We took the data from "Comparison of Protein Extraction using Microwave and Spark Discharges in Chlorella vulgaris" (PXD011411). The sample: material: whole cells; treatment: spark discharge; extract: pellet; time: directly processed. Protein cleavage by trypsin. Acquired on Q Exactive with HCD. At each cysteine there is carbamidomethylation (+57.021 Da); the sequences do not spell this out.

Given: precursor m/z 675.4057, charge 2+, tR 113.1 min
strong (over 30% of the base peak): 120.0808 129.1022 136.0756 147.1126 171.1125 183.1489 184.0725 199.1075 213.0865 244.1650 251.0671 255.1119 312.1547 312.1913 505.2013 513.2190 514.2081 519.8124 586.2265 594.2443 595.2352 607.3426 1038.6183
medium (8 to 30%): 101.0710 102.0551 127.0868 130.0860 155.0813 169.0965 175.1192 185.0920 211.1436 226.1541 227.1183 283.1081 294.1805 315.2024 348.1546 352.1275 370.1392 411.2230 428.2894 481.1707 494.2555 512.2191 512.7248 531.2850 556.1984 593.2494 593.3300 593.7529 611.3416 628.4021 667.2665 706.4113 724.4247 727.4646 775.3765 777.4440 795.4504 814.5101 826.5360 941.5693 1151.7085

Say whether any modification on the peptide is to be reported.
No.

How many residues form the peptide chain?
13 residues in total.

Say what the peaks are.
  147.1126 y1
  244.1650 y2
  315.2024 y3
  428.2894 y4
  628.4021 y6
  727.4646 y7
  826.5360 y8
  941.5693 y9
  1038.6183 y10
  519.8124 y10^2
  1151.7085 y11
  199.1075 b2
  312.1913 b3
  129.1022 y1-18
  130.0860 y1-17
  226.1541 y2-18
  294.1805 b3-18
  171.1125 a2
  312.1547 internal-PDV
  411.2230 internal-PDVV
  611.3416 internal-PDVVTV

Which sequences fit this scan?
TPLPDVVTVLAPK
Est. probability: 99%

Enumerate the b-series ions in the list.
b2 and b3.